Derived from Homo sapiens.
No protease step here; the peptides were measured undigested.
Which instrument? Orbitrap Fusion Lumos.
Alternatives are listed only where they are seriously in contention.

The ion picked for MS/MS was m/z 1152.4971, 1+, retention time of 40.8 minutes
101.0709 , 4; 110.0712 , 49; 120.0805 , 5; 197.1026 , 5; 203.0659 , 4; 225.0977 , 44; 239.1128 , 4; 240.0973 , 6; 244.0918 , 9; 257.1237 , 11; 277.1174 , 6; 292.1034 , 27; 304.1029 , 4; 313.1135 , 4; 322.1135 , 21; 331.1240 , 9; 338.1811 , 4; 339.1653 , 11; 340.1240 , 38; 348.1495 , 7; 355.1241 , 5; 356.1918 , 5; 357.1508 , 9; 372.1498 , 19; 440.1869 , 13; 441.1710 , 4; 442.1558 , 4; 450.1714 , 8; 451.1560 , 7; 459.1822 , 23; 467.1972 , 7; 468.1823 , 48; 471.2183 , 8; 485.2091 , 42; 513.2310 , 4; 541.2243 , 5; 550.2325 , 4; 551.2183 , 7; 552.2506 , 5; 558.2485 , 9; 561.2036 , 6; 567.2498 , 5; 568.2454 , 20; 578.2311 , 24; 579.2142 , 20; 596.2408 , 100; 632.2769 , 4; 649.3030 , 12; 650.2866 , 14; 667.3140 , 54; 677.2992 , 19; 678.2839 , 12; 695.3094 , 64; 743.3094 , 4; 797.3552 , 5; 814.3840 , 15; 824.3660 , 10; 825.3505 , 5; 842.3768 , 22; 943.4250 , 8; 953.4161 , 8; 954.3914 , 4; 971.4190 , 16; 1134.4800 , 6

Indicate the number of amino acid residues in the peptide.
The peptide has 9 residues.

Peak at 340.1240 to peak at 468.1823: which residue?
The residue matching the gap of 128.0583 is glutamine (Q), residue mass 128.0586.

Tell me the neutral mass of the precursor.
With 1.00728 as the proton mass, (m/z − 1.00728) × 1 = 1151.490 Da.

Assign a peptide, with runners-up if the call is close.
HSDQQVFEY
Certainty: firm, 99%

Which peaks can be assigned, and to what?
[(225.0977, "b2"), (340.1240, "b3"), (468.1823, "b4"), (596.2408, "b5"), (695.3094, "b6"), (842.3768, "b7"), (971.4190, "b8"), (450.1714, "b4-H2O"), (451.1560, "b4-NH3"), (578.2311, "b5-H2O"), (579.2142, "b5-NH3"), (677.2992, "b6-H2O"), (678.2839, "b6-NH3"), (824.3660, "b7-H2O"), (825.3505, "b7-NH3"), (953.4161, "b8-H2O"), (954.3914, "b8-NH3"), (197.1026, "a2"), (440.1869, "a4"), (568.2454, "a5"), (667.3140, "a6"), (814.3840, "a7"), (943.4250, "a8"), (1134.4800, "precursor-H2O"), (203.0659, "internal SD"), (244.0918, "internal DQ"), (257.1237, "internal QQ"), (277.1174, "internal FE"), (313.1135, "internal SDQ-H2O"), (331.1240, "internal SDQ"), (356.1918, "internal QQV"), (372.1498, "internal DQQ"), (459.1822, "internal SDQQ"), (471.2183, "internal DQQV"), (101.0709, "imm Q"), (110.0712, "imm H"), (120.0805, "imm F")]

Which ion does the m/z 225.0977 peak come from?
At m/z 225.0977: b2, corresponding to the first 2 residues (HS), charge 1+.

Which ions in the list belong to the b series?
b2, b3, b4, b5, b6, b7 and b8.

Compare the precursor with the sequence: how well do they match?
Against the calculated m/z of 1152.4956, the error is +1.3 ppm.

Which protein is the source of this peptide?
U3 small nucleolar RNA-associated protein 4 homolog (UTP4, Q969X6), residues 545 to 553.